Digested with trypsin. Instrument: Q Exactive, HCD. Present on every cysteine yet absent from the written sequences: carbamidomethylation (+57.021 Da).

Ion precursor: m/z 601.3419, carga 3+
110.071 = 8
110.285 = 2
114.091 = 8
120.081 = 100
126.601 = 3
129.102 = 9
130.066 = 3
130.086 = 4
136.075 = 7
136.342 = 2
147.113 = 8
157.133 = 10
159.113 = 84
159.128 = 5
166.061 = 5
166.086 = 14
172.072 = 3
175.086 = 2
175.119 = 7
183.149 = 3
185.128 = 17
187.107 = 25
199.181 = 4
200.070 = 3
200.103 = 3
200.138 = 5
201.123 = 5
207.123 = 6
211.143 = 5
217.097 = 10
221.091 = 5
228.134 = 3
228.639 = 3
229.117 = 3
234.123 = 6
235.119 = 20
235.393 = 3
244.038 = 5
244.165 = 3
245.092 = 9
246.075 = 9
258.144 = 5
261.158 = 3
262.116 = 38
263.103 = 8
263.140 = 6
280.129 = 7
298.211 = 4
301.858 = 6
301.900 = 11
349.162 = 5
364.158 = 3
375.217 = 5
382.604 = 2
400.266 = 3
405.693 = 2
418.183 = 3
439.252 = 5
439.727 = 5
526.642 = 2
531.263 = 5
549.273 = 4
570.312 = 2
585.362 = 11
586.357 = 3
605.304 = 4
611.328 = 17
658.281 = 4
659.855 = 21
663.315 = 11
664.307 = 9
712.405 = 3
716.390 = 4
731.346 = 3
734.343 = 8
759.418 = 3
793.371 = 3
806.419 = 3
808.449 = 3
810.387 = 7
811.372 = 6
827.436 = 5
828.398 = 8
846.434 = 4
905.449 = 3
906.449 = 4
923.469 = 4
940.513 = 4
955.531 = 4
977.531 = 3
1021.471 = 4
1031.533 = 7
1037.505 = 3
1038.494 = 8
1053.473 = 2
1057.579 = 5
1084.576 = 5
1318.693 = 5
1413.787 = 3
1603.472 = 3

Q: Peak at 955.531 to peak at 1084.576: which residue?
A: The gap is 129.045, which matches glutamate (E), residue mass 129.043.

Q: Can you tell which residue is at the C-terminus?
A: That is lysine (K).

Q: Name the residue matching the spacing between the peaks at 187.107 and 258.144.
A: The peaks are 71.037 apart, matching alanine (A) with residue mass 71.037.

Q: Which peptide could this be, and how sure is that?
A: SVAILPHEQLEPLLDK
Assignment confidence: 0.99
Alternatives: none close

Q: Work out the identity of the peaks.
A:
mz,ion
110.071,Imm-H
129.102,y1-H2O
130.086,y1-NH3
147.113,y1
159.113,a2
187.107,b2
258.144,b3
298.211,int AIL
364.158,int PHE
375.217,y3
439.252,int PLLD
585.362,y5
605.304,int PHEQL
611.328,y10++
659.855,y11++
716.390,y12++
734.343,int PHEQLE
808.449,y14++
955.531,y8
1084.576,y9
1318.693,y11
1413.787,y12-H2O